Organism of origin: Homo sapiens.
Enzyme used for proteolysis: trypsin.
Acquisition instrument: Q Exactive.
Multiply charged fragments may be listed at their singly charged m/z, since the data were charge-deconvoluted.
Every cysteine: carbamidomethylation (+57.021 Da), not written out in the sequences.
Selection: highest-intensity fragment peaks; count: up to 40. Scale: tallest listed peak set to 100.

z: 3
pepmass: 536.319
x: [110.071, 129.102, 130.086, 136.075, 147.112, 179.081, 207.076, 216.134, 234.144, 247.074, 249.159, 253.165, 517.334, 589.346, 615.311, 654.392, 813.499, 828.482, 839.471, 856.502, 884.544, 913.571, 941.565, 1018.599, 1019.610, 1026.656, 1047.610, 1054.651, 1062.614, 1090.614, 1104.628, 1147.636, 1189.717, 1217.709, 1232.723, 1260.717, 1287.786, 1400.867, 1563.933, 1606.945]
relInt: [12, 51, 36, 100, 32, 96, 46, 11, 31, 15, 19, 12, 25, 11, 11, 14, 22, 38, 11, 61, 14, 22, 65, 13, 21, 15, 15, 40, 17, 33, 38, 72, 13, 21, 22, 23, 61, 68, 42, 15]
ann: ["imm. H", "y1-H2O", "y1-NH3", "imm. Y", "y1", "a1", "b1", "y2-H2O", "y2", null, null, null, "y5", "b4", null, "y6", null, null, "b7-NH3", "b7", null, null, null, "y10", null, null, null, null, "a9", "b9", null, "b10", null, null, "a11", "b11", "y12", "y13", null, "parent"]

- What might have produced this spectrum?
  (carb)-YLLRPLGPHGLLSK, 0.90

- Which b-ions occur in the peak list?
  b1, b4, b7, b9, b10 and b11.